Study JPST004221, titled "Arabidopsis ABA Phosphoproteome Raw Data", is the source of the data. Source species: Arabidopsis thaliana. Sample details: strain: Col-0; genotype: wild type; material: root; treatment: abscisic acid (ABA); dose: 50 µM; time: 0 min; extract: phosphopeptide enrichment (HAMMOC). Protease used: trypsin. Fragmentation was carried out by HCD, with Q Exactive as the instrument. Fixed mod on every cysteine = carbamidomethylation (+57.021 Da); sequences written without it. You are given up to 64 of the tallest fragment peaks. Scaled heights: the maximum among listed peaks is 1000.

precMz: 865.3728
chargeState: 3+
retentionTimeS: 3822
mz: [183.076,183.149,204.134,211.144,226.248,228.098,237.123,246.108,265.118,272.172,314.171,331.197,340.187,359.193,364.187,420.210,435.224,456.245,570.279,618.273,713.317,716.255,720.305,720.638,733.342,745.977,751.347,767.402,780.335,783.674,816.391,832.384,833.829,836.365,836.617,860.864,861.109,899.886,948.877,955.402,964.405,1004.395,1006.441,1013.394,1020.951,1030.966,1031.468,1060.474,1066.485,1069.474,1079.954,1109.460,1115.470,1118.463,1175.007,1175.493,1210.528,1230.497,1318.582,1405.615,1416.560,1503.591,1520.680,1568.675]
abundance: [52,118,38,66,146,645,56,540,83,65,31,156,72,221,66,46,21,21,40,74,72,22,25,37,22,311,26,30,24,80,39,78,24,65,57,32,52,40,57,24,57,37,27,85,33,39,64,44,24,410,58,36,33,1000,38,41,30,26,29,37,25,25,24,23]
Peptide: SSALPIETEYSGEAGEEKS(ph)ESEGK - 95%
Chemical formula: C104H165N26O49P | Precursor mass error: +0.4 ppm | Matched intensity: 72% | Measured neutral mass: 2593.097 Da | Order not shown by the fragments: T8-E9, G12-E13, A14-K18, S19-E20, S21-E22, G23-K24
Peak identities:
183.149 → internal-LP-28
204.134 → y2
211.144 → internal-LP
228.098 → b3-18
246.108 → b3
331.197 → a4
340.187 → internal-PIE
359.193 → b4
420.210 → y4
456.245 → b5
570.279 → internal-PIETE
618.273 → y6-98
716.255 → y6
733.342 → internal-PIETEY
783.674 → y21(3+)
833.829 → y15(2+)
836.365 → y23(3+)
899.886 → y17-98(2+)
948.877 → y17(2+)
964.405 → y18-98(2+)
1004.395 → y18-18(2+)
1013.394 → y18(2+)
1020.951 → y19-98(2+)
1069.474 → y20-98(2+)
1109.460 → y20-18(2+)
1118.463 → y20(2+)
1175.007 → y21(2+)
1210.528 → y22(2+)
1230.497 → y11
1318.582 → y13-98
1405.615 → y14-98
1416.560 → y13
1503.591 → y14
1568.675 → y15-98